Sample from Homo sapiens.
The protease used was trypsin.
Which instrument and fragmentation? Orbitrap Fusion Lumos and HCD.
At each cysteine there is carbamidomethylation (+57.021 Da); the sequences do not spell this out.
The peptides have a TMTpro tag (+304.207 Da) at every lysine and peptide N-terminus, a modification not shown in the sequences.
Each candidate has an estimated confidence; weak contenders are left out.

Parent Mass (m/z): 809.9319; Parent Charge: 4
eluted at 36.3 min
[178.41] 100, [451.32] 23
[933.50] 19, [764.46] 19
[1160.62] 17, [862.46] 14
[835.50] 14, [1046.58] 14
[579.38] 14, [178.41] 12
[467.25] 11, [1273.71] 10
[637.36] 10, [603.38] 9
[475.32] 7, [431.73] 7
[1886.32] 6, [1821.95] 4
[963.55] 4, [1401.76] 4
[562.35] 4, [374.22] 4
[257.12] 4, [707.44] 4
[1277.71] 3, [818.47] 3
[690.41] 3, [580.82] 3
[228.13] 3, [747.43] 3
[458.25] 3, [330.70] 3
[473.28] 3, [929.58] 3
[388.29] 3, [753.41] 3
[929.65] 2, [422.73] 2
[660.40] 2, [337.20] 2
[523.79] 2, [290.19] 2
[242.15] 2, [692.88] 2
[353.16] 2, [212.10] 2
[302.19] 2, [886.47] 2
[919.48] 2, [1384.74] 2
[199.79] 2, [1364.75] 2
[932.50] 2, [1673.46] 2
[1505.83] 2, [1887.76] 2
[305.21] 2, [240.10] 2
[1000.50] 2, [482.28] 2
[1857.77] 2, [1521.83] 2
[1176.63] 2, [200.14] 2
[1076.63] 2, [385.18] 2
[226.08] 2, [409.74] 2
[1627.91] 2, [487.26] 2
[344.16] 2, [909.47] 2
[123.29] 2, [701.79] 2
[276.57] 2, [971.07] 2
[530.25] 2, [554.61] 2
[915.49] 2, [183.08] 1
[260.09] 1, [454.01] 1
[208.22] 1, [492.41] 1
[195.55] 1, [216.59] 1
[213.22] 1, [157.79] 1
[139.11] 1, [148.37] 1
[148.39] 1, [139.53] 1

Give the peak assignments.
200.14 LN-CO internal; 228.13 LN internal; 242.15 LQ internal; 257.12 QQ internal; 260.09 GSD internal; 290.19 y2++; 305.21 whole tag; 344.16 NQT internal; 374.22 y4-NH3++; 385.18 QAGQ internal; 409.74 y5-NH3++; 451.32 y1+; 475.32 b2+; 482.28 y6++; 562.35 y2-NH3+; 579.38 y2+; 603.38 b3+; 660.40 b4+; 690.41 y3-NH3+; 707.44 y3+; 747.43 b5+; 764.46 y4+; 818.47 y5-NH3+; 835.50 y5+; 862.46 b6+; 909.47 y15-H2O++; 915.49 b7-H2O+; 933.50 b7+; 963.55 y6+; 1046.58 b8+; 1076.63 y7+; 1160.62 b9+; 1273.71 b10+; 1277.71 y10+; 1364.75 y11+; 1384.74 b11-NH3+; 1401.76 b11+

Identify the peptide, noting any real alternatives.
1) GLQGSDALNIQQNQTSGGSLQAGQQK 99%

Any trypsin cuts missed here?
No.

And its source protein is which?
Transcription factor Sp1 (SP1, P08047), residues 361 to 386.

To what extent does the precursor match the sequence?
A theoretical m/z of 809.9333 puts the error at -1.8 ppm.